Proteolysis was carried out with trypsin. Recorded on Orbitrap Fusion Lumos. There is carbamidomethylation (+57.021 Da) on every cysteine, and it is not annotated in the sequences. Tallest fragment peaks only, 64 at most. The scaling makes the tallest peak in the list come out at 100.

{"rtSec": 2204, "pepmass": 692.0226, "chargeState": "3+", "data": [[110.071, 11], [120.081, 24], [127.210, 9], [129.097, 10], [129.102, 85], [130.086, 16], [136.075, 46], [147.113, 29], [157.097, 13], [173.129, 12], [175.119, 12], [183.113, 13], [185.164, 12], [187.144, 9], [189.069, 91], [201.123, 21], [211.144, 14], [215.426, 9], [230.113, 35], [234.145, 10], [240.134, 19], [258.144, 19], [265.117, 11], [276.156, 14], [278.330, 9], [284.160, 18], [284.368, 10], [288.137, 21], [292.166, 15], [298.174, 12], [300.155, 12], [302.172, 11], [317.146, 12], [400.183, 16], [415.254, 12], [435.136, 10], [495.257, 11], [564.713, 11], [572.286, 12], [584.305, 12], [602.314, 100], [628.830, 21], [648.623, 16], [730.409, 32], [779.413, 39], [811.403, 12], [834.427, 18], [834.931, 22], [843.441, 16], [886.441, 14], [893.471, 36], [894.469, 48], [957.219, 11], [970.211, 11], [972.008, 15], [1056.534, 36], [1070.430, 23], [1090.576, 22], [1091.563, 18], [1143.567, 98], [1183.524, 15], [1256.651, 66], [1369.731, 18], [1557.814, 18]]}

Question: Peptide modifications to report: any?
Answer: No, none.

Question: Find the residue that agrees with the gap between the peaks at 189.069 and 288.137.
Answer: A difference of 99.068 is observed; it matches valine (V), residue mass 99.068.

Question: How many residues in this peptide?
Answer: Residue count: 18.

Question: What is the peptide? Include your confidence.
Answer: MGVTQSTILSYYKPTQEK [99%]

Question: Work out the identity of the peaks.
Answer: 602.31 y5 | 1143.57 y9 | 189.07 b2 | 129.10 y1-H2O | 1256.65 y10 | 136.08 immonium Y | 779.41 y13++ | 893.47 y7 | 1056.53 y8 | 230.11 int. TQ | 730.41 y6 | 147.11 y1 | 834.93 y14-NH3++ | 288.14 b3 | 628.83 y10++ | 201.12 int. VT | 258.14 y2-H2O | 1557.81 y13 | 1369.73 y11 | 834.43 y14-H2O++ | 284.16 int. STI-H2O | 130.09 y1-NH3 | 843.44 y14++ | 972.01 y17++ | 292.17 int. YK | 276.16 y2 | 157.10 int. GV | 183.11 int. VT-H2O | 317.15 int. TQS | 572.29 y9++ | 584.31 y5-H2O | 415.25 int. STIL | 173.13 int. VT-CO | 302.17 int. STI

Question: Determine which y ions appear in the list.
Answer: y1, y2, y5, y6, y7, y8, y9, y10, y11, y13, y14 and y17.

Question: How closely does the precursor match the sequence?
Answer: Calculated m/z 692.0224 implies an error of +0.4 ppm.